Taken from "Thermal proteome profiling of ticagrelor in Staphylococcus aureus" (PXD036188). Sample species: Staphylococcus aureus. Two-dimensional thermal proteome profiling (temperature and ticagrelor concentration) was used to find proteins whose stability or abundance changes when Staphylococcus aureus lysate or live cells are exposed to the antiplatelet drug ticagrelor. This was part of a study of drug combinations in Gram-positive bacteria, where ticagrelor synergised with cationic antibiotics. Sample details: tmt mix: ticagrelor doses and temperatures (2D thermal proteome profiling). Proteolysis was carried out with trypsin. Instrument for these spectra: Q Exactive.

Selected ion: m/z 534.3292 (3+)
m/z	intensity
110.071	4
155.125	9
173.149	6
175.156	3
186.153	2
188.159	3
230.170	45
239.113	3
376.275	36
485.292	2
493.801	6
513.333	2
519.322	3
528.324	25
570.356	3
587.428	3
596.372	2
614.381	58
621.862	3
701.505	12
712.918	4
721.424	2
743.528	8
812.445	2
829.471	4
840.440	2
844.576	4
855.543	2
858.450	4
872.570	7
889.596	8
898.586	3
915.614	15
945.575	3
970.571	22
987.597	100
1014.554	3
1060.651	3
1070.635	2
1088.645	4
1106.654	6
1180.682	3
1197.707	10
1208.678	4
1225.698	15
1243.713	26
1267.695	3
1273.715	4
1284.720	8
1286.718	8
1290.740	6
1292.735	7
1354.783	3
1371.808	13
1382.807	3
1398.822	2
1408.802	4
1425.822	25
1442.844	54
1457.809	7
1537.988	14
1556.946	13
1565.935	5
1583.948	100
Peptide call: [TMT6plex]-K[TMT6plex]REDTHK[TMT6plex]
Posterior probability: 0.99
Modifications: a TMT 6/10/11-plex tag on the N-terminus, a TMT 6/10/11-plex tag on K1 and a TMT 6/10/11-plex tag on K7
Error: -0.5 ppm
Share of listed intensity explained: 47%
Cleavages seen: 6 of 6
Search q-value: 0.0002
Protein match: Small ribosomal subunit protein uS7 (rpsG, P66615)
Protein's organism: Staphylococcus aureus
Measured neutral mass: 1599.966 Da
Stretches of unproven order: none
Fragment assignments: y1 = 376.28 | y2 = 513.33 | y3 = 614.38 | y5 = 858.45 | y6 = 1014.55 | b1 = 587.43 | b2 = 743.53 | b3 = 872.57 | b4 = 987.60 | b5 = 1088.65 | b6 = 1225.70 | y3-H2O = 596.37 | y5-H2O = 840.44 | b3-NH3 = 855.54 | b4-NH3 = 970.57 | b4-H2O²⁺ = 485.29 | b5-H2O = 1070.64 | b6-NH3 = 1208.68 | a3 = 844.58 | a5 = 1060.65 | a6 = 1197.71 | precursor-H2O³⁺ = 528.32 | imm. H = 110.07 | whole tag = 230.17